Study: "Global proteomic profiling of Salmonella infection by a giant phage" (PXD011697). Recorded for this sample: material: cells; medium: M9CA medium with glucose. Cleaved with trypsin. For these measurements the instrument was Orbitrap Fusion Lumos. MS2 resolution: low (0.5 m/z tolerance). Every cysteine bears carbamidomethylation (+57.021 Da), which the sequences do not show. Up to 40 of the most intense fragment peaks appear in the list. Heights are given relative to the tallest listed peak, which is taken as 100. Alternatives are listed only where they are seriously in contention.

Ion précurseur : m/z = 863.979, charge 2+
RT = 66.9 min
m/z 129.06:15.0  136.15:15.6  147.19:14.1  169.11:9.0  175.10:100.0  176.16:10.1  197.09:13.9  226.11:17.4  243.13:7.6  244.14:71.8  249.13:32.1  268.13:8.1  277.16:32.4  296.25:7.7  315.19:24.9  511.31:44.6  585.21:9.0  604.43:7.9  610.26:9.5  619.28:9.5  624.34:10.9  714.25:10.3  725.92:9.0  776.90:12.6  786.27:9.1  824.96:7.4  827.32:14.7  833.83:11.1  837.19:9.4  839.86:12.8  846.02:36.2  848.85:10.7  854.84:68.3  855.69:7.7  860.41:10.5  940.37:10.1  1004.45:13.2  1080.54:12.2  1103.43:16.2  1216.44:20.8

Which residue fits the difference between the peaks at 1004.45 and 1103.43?
The separation is 98.98, consistent with valine (V) at residue mass 99.07.

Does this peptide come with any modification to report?
No modifications to list.

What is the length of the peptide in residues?
Number of residues: 15.

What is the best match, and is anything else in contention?
  YLLEQGYHVIPVAPK (prob. 99%)

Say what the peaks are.
244.14 = y2; 854.84 = precursor-H2O^2; 511.31 = y5; 277.16 = b2; 249.13 = a2; 315.19 = y3; 226.11 = y2-H2O; 1103.43 = b9; 129.06 = y1-H2O; 147.19 = y1; 1004.45 = b8; 1080.54 = y10; 624.34 = y6; 860.41 = y8; 619.28 = a5; 725.92 = y13^2

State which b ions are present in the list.
b2, b8 and b9.

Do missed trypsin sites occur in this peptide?
Count: 0.

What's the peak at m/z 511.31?
Ion y5 is the peak at m/z 511.31: the last 5 residues (PVAPK), charge 1+.

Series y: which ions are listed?
y1, y2, y3, y5, y6, y8, y10 and y13.